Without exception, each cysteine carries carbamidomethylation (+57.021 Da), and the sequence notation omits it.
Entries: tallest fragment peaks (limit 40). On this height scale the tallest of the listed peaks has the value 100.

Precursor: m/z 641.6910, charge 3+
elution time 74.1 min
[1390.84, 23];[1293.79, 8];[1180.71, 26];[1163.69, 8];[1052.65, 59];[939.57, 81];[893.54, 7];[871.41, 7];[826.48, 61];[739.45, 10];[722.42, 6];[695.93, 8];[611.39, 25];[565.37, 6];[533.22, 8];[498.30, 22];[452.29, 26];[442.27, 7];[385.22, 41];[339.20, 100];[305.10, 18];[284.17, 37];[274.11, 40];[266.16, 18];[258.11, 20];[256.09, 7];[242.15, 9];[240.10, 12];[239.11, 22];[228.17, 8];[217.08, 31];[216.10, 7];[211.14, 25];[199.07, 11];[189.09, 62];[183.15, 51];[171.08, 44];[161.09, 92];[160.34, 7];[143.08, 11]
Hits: {"TSSEGAPLQILSQLLTHK": "confident"}
Calculated monoisotopic mass: 1922.0473 Da
Precursor error: +2.0 ppm
Share of listed intensity explained: 94%
Bonds covered: 12 of 17
Protein match: Presequence protease, mitochondrial (SMACR_03968, A0A8S9A362)
Protein positions: 842-859
Taxon: Sordaria macrospora
Precursor neutral mass: 1922.051 Da
Ion assignments: 161.09 is a2, 171.08 is b2-H2O, 183.15 is int PL-CO, 189.09 is b2, 199.07 is int SE-H2O, 211.14 is int PL, 216.10 is int SQ, 217.08 is int SE, 239.11 is int TH, 242.15 is int LQ, 256.09 is int SEG-H2O, 258.11 is b3-H2O, 266.16 is y2-H2O, 274.11 is int SEG, 284.17 is y2, 339.20 is int PLQ, 385.22 is y3, 442.27 is int QILS, 452.29 is int PLQI, 498.30 is y4, 533.22 is b6, 565.37 is int PLQIL, 611.39 is y5, 695.93 is y12++, 722.42 is y6-NH3, 739.45 is y6, 826.48 is y7, 871.41 is b9, 939.57 is y8, 1052.65 is y9, 1163.69 is y10-NH3, 1180.71 is y10, 1293.79 is y11, 1390.84 is y12

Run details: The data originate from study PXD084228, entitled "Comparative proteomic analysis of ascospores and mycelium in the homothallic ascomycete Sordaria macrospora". The sample material stems from Sordaria macrospora. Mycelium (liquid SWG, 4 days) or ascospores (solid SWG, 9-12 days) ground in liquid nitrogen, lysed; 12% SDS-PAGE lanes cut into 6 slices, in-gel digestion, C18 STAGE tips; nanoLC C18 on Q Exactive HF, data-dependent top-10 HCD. Recorded for this sample: genotype: wild type; medium: SWG medium. Digest: trypsin. Spectra were recorded on Q Exactive HF using HCD fragmentation.